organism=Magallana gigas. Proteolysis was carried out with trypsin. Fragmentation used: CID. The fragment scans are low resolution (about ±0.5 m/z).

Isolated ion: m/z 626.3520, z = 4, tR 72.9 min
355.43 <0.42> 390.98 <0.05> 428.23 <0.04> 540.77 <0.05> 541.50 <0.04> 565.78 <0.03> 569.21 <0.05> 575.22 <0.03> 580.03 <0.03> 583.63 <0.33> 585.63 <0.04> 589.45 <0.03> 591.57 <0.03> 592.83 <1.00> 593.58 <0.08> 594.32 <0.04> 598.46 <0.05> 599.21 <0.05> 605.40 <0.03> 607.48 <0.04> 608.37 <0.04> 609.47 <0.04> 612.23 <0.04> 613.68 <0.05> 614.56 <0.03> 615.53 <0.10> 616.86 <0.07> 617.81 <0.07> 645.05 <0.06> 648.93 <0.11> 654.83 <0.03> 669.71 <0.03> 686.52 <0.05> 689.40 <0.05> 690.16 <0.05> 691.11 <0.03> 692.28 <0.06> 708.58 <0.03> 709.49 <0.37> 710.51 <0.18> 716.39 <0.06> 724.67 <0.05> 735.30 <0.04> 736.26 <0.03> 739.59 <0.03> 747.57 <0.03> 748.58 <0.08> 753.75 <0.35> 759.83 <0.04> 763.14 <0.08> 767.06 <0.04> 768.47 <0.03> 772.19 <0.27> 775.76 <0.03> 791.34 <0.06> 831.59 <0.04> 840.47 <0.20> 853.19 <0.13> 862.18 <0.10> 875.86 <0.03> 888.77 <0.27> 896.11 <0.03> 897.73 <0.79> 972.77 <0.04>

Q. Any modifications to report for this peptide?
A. No, nothing to report.

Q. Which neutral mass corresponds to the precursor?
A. 2501.379 Da, which is the difference m/z − 1.00728 multiplied by 4.

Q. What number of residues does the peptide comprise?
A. The peptide is 24 residues long.

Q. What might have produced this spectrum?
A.
- ILGFADAARHPIDFPTAPALAIPK 99%

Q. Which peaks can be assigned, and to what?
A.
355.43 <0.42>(y7++) 390.98 <0.05>(?) 428.23 <0.04>(y4) 540.77 <0.05>(?) 541.50 <0.04>(?) 565.78 <0.03>(?) 569.21 <0.05>(?) 575.22 <0.03>(?) 580.03 <0.03>(?) 583.63 <0.33>(?) 585.63 <0.04>(?) 589.45 <0.03>(?) 591.57 <0.03>(?) 592.83 <1.00>(?) 593.58 <0.08>(?) 594.32 <0.04>(?) 598.46 <0.05>(?) 599.21 <0.05>(?) 605.40 <0.03>(?) 607.48 <0.04>(?) 608.37 <0.04>(?) 609.47 <0.04>(?) 612.23 <0.04>(?) 613.68 <0.05>(?) 614.56 <0.03>(?) 615.53 <0.10>(?) 616.86 <0.07>(?) 617.81 <0.07>(?) 645.05 <0.06>(?) 648.93 <0.11>(?) 654.83 <0.03>(?) 669.71 <0.03>(?) 686.52 <0.05>(?) 689.40 <0.05>(?) 690.16 <0.05>(?) 691.11 <0.03>(?) 692.28 <0.06>(?) 708.58 <0.03>(?) 709.49 <0.37>(y7) 710.51 <0.18>(y7 13C) 716.39 <0.06>(?) 724.67 <0.05>(?) 735.30 <0.04>(?) 736.26 <0.03>(?) 739.59 <0.03>(?) 747.57 <0.03>(?) 748.58 <0.08>(?) 753.75 <0.35>(?) 759.83 <0.04>(?) 763.14 <0.08>(?) 767.06 <0.04>(?) 768.47 <0.03>(?) 772.19 <0.27>(?) 775.76 <0.03>(?) 791.34 <0.06>(?) 831.59 <0.04>(?) 840.47 <0.20>(?) 853.19 <0.13>(b16-H2O++) 862.18 <0.10>(b16++) 875.86 <0.03>(?) 888.77 <0.27>(b17-H2O++) 896.11 <0.03>(?) 897.73 <0.79>(b17++) 972.77 <0.04>(?)

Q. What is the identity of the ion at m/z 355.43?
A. m/z 355.43 is identified as y7++, representing the last 7 residues (PALAIPK), charge 2+.